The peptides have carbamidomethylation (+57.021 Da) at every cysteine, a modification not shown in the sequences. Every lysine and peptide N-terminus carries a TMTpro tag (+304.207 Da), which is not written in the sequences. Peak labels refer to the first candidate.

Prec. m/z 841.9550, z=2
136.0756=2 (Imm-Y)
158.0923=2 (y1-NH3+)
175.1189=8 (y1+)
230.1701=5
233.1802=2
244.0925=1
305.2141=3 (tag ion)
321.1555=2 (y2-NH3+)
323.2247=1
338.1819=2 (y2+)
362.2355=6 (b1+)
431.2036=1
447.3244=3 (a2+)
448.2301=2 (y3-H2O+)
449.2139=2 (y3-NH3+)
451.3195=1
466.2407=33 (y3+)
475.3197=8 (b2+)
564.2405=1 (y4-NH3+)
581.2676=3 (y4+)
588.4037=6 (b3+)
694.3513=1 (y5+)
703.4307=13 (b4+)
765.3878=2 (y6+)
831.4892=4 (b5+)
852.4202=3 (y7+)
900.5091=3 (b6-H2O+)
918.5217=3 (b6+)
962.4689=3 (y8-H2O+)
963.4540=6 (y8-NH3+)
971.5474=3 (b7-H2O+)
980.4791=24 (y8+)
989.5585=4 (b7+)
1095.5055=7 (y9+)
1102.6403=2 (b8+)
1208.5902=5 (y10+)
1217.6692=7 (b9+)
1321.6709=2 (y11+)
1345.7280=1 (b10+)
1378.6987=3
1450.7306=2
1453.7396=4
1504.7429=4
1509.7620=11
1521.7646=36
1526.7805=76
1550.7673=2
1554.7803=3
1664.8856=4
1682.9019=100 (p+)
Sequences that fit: {"GLIDQSALDQYR": 0.99}
Modifications: only the fixed ones | Mass error: -0.3 ppm | Share of listed intensity explained: 64% | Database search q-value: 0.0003

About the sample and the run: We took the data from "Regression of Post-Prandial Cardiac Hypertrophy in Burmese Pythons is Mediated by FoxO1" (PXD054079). Derived from Python bivittatus. Conditions of this sample: material: heart ventricle tissue; mixed: pooled feeding timepoints (TMT multiplex). The peptides come from proteins digested with trypsin. The mass spectrometer was Q Exactive HF-X. Charge deconvolution was applied to those fragments whose charge was readable.